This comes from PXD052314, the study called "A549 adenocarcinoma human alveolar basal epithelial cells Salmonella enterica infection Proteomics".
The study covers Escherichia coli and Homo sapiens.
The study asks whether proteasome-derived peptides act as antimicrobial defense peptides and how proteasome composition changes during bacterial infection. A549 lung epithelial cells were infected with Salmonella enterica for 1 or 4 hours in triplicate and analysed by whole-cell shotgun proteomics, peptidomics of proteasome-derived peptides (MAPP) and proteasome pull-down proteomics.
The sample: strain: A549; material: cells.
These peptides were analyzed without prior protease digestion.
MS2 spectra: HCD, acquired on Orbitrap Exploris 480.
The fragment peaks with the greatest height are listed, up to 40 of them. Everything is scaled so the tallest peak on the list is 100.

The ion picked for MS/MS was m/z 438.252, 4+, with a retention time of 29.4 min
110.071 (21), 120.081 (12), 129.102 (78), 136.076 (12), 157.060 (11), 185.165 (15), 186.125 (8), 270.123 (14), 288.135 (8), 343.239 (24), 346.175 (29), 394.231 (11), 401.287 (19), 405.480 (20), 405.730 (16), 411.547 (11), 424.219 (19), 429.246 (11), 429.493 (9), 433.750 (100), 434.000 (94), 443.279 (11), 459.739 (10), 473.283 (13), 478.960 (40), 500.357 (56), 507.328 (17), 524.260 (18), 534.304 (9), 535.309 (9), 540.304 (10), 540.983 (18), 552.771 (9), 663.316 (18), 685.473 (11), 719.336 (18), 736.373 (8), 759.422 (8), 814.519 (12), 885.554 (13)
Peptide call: EWGRAHKAEGKVRLL
ID confidence: 99%
Molecular formula: C78H128N26O20
Cleavages seen: 9 of 14
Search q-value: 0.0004
Taxon: Homo sapiens
Neutral mass: 1748.979 Da
Explained peaks:
  401.287 y3+
  500.357 y4+
  685.473 y6+
  343.239 y6++
  814.519 y7+
  885.554 y8+
  443.279 y8++
  507.328 y9++
  478.960 y13+++
  540.983 y14+++
  540.304 b14+++
  719.336 b6-H2O+
  424.219 b7-H2O++
  459.739 b8-H2O++
  524.260 b9-H2O++
  552.771 b10-H2O++
  288.135 a2+
  433.750 precursor-H2O++++
  434.000 precursor-NH3++++
  186.125 int GK
  110.071 immonium H